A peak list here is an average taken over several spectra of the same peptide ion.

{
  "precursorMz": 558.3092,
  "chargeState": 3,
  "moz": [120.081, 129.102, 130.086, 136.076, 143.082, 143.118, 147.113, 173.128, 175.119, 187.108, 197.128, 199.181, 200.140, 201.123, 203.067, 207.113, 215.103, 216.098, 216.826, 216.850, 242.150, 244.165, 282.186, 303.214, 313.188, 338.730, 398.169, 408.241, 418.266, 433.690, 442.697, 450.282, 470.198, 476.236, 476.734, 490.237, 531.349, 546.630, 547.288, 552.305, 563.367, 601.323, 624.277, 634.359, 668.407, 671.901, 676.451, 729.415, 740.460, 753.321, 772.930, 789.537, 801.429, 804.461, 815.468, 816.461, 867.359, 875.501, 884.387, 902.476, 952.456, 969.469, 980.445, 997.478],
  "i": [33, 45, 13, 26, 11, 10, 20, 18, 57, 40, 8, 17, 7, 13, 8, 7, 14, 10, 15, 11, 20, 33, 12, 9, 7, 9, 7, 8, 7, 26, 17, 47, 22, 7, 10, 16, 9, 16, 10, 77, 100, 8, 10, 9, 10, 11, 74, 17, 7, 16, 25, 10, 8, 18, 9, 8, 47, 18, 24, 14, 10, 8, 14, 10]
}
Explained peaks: 120.081 [F immonium] | 175.119 [y1] | 203.067 [internal SD] | 216.098 [b2] | 282.186 [y4^2+] | 303.214 [y2] | 338.730 [y5^2+] | 398.169 [internal PGEN] | 433.690 [b8-H2O^2+] | 442.697 [b8^2+] | 450.282 [y3] | 470.198 [b4-NH3] | 490.237 [b9-H2O^2+] | 552.305 [prec-H2O^3+] | 563.367 [y4] | 624.277 [b6-NH3] | 671.901 [y11^2+] | 676.451 [y5] | 729.415 [y12^2+] | 753.321 [b7-NH3] | 772.930 [y13^2+] | 789.537 [y6] | 867.359 [b8-NH3] | 884.387 [b8] | 969.469 [a9] | 980.445 [b9-NH3] | 997.478 [b9]
Peptide call: QSDRPGENILLFKR
Posterior probability: 0.99
Molecular formula: C73H121N23O22; Bond coverage: 9 of 13; Protein: Lactaldehyde dehydrogenase (aldA, P25553); Protein positions: 128-141

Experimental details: The sample comes from Escherichia coli. Fragmentation was done with HCD.